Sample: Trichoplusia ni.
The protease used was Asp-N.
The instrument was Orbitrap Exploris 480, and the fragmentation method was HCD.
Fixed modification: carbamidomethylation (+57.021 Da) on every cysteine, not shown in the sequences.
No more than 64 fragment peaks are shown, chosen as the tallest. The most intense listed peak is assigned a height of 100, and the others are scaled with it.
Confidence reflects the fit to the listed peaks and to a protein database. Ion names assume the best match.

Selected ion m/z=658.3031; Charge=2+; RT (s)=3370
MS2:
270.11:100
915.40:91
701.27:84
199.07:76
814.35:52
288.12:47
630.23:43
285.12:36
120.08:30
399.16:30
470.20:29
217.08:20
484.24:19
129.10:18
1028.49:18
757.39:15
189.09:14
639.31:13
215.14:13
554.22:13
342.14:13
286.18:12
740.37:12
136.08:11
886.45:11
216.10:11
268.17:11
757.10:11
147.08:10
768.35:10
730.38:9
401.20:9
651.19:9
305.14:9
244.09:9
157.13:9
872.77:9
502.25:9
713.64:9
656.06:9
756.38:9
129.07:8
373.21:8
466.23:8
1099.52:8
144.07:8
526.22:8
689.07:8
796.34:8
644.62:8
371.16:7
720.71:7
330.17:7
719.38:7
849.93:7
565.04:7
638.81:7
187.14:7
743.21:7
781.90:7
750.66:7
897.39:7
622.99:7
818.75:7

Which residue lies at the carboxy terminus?
Glutamate, written E.

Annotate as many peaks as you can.
y2: 285.12
y3: 342.14
y4: 399.16
y5: 470.20
y6: 630.23
y7: 701.27
y8: 814.35
y9: 915.40
y10: 1028.49
y11: 1099.52
b2: 217.08
b3: 288.12
b4: 401.20
b5: 502.25
y8-H2O: 796.34
y9-H2O: 897.39
b2-H2O: 199.07
b3-H2O: 270.11
b5-H2O: 484.24
a2: 189.09
a4: 373.21
int(AG): 129.07
int(LT-CO): 187.14
int(LT): 215.14
int(TAL-H2O): 268.17
int(TAL): 286.18

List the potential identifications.
DTALTLACAGGHE, 99%

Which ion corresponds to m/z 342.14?
For m/z 342.14, the assignment is y3: the last 3 residues (GHE), charge 1+.

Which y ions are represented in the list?
y2, y3, y4, y5, y6, y7, y8, y9, y10 and y11.